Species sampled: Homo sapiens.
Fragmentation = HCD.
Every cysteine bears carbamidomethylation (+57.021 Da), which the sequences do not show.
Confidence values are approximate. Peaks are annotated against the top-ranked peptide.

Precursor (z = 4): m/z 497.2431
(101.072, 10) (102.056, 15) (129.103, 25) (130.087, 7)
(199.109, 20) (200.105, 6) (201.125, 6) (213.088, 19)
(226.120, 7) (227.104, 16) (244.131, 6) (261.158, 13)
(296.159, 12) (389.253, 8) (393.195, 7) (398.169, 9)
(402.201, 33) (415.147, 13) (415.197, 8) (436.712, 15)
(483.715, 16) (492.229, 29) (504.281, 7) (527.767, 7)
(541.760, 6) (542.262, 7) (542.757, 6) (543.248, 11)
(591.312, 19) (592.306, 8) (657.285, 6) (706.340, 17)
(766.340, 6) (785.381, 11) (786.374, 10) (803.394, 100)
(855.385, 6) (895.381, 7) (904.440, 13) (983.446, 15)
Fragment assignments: 101.072: immonium Q, 102.056: immonium E, 129.103: y1-H2O, 130.087: y1-NH3, 199.109: a2, 200.105: internal-AQ, 201.125: internal-VT, 213.088: internal-PD, 227.104: b2, 244.131: y2-NH3, 261.158: y2, 296.159: y5++, 389.253: y3, 393.195: y7-H2O++, 398.169: b4, 402.201: y7++, 415.147: internal-PDSD, 483.715: b9-NH3++, 492.229: b9++, 504.281: y4, 541.760: b10++, 542.262: b10++ isotope, 543.248: internal-PDSDK, 591.312: y5, 657.285: internal-PDSDKN, 706.340: y6, 766.340: b7-H2O, 785.381: y7-H2O, 786.374: y7-NH3, 803.394: y7, 855.385: b8, 904.440: y8, 983.446: b9
Assignment: PEGNKEEAQVTPDSDKNK
Confidence in the match: very strong
Molecular formula: C81H132N24O34; Backbone bonds with an ion: 11 of 17; Source protein: Filamin-B (FLNB, O75369); Protein positions: 296-313; Species: Homo sapiens; Measured neutral mass: 1984.943 Da